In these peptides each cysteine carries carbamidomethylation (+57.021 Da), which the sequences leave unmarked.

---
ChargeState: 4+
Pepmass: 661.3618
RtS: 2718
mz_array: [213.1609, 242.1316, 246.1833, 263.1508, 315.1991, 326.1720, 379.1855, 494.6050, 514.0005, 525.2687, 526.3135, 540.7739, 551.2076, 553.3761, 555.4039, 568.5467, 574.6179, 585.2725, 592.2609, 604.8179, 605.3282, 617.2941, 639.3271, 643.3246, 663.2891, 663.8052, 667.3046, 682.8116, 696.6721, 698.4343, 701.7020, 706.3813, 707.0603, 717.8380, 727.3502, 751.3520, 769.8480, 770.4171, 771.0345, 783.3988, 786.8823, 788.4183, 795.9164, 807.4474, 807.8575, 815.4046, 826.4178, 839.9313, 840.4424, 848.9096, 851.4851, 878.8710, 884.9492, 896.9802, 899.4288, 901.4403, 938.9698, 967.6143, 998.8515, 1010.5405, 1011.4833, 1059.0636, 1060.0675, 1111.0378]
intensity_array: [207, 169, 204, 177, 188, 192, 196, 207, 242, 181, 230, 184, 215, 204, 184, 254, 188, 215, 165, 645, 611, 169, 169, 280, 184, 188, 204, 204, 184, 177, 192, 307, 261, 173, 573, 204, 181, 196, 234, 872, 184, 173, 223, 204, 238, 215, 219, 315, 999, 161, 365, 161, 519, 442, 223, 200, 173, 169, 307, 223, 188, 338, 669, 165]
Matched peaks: b2 = 213.1609, PEV internal = 326.1720, b5 = 526.3135, y10^2 = 604.8179, y18^3 = 706.3813, y13^2 = 783.3988, y14^2 = 839.9313, b8 = 851.4851, y17^2 = 1010.5405, y18^2 = 1059.0636
Call: VLALEPEVILLDEPFSQIDAFRK (probable)
Modified residues: none | Chemical formula: C123H196N28O36 | Calculated mass: 2641.4367 Da | Precursor error: -7.0 ppm | Matched intensity: 22% | Bond coverage: 7 of 22 | Protein match: ABC transporter-like protein (fbpC2, A0A1G5JDT3) | Precursor neutral mass: 2641.418 Da | Stretches of unproven order: V1-L2, A3-E5, E7-V8, L11-E13, P14-K23

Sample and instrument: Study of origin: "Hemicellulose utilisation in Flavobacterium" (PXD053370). The sample material stems from Flavobacterium sp. F52. Recorded for this sample: material: whole cells; medium: minimal A medium with glucose. Cleaved with trypsin. For these measurements the instrument was Orbitrap Fusion.